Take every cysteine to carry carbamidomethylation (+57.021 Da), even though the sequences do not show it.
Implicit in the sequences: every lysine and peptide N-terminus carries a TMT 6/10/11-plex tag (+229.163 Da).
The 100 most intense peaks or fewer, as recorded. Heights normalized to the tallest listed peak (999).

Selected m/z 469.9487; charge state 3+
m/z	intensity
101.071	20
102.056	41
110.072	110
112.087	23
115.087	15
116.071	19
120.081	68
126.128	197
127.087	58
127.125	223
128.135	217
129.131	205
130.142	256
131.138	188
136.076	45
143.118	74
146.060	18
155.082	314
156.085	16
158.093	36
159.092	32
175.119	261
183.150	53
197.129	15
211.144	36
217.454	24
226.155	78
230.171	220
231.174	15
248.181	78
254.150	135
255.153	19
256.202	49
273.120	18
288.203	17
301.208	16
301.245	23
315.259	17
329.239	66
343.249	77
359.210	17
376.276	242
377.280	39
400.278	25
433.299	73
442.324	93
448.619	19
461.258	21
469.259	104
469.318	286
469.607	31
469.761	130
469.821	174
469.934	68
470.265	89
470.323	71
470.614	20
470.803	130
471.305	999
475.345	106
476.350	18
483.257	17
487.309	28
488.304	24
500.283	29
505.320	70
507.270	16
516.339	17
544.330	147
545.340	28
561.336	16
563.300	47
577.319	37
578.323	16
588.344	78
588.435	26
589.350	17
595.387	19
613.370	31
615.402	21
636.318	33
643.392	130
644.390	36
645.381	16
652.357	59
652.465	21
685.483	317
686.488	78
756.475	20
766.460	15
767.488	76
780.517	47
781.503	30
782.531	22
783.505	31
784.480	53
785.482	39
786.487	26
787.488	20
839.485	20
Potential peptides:
1) VSQVIM(+15.99)EK	99%
PTMs: oxidation on M6 | Calculated monoisotopic mass: 1406.8209 Da | Mass error: +2.4 ppm | Intensity explained: 31% | Bond coverage: 6 of 7 | Protein match: PC4 and SFRS1-interacting protein (Psip1, Q812D1) | Taxon: Rattus norvegicus | Order taken from the database: S2-Q3
Assigned peaks: {"376.276": "y1", "505.320": "y2", "652.357": "y3", "329.239": "b1", "544.330": "b3", "643.392": "b4", "756.475": "b5", "487.309": "y2-H2O", "301.245": "a1", "516.339": "a3", "615.402": "a4", "101.071": "imm. Q", "102.056": "imm. E", "230.171": "whole tag", "126.128": "reporter", "127.125": "reporter", "128.135": "reporter", "129.131": "reporter", "130.142": "reporter", "131.138": "reporter", "231.174": "whole tag isotope", "377.280": "y1 isotope", "644.390": "b4 isotope"}

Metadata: Species: Rattus norvegicus. The sample: material: adenohypophysis; multiplexed conditions: negative control and GnRH (gonadorelin) treated. The proteins underwent trypsin digestion. The instrument in this experiment was Q Exactive HF; ions were fragmented by HCD.